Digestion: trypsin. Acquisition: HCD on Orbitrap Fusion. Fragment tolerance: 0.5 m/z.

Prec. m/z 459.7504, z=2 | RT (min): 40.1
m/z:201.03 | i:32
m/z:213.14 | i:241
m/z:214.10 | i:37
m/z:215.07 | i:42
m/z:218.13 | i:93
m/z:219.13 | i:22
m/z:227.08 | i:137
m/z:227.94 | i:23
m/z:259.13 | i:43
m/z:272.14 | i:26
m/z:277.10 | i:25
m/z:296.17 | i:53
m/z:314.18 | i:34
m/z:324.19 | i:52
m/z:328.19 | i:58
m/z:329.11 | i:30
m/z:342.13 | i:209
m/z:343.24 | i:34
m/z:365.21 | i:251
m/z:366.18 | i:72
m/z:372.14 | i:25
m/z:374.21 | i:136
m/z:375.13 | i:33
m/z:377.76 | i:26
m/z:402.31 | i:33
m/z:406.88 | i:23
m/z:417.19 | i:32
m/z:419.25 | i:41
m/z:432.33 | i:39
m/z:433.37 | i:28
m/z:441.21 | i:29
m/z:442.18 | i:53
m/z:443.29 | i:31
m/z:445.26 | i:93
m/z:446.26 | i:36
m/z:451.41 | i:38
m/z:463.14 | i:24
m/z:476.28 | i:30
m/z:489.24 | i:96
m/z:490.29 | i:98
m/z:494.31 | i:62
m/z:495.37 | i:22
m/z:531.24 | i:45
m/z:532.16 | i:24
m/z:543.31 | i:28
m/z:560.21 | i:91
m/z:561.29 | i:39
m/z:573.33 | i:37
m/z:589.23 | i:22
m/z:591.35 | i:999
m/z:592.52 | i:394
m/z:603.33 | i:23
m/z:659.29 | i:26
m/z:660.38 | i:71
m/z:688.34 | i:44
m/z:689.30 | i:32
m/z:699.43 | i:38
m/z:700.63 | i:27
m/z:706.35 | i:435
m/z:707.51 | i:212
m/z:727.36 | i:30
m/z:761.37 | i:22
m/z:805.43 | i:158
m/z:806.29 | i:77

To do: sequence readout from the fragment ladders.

Given a precursor m/z of 459.7504 and a charge of 2+, the neutral mass equals 917.486 Da.

Series: y; read from: C-terminus; start: water plus a proton (19.018):
y2 218.13: +199.11 = a mass that would fit A + K/Q
y3 365.21: +147.08 = F
y4 494.31: +129.10 = E
y5 591.35: +97.04 = P
y6 706.35: +115.00 = D
y7 805.43: +99.08 = V
Intact peptide (MH+) less the final y ion: 113.06 = L/I

Reading from the N-terminal end, the b series starts at a proton (1.007):
b2 213.14: +212.13 = a mass that would fit D + P, or L/I + V
b3 328.19: +115.05 = D

The steps fix LVDPEF<199.11>, where a mass stands for residues that they leave open. Leu and Ile weigh the same, so both are written L.

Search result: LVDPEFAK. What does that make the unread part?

- AK: calculated 199.132, observed 199.11
Calculated mass 917.486 Da; observed 917.486 Da.

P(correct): 0.99
Peaks accounted for: {"b2": 213.14, "y2": 218.13, "b3": 328.19, "y3": 365.21, "y3 iso1": 366.18, "y4-H2O": 476.28, "y4": 494.31, "y4 iso1": 495.37, "y5-H2O": 573.33, "y5": 591.35, "y5 iso1": 592.52, "y6-H2O": 688.34, "y6": 706.35, "y6 iso1": 707.51, "y7": 805.43, "y7 iso1": 806.29}